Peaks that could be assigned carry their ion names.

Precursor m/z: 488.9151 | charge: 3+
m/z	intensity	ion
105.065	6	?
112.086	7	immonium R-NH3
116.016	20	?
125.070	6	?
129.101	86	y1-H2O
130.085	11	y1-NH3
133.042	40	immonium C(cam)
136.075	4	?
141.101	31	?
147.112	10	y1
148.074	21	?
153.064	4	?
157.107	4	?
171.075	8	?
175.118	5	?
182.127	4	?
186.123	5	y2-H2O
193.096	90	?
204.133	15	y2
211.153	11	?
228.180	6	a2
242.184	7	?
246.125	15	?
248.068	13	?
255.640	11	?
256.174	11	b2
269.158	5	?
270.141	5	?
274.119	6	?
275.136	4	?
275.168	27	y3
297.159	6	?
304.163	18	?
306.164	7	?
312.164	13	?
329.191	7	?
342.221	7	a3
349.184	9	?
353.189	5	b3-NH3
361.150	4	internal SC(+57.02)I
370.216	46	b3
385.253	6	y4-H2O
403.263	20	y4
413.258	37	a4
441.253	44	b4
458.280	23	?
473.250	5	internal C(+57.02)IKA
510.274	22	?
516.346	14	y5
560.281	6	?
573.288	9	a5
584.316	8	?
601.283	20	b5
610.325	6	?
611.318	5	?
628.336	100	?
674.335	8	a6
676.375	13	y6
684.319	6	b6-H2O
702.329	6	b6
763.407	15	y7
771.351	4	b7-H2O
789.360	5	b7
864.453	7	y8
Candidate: RVNAC(+57.02)TSC(+57.02)IKAGK (0.99)
Elemental formula: C58H105N21O19S2
Precursor mass error: -7.0 ppm
Explained intensity: 49%

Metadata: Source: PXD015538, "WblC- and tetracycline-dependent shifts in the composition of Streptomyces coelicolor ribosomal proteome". The biological material was derived from Streptomyces coelicolor A3(2). Sample conditions: strain: A3(2); material: 70S ribosome fraction; genotype: wblC deletion mutant; treatment: tetracycline; dose: 0.25 µg/ml; time: 2 h. Enzymatic digestion was performed using trypsin. Mass spectrometer Q Exactive, fragmentation HCD.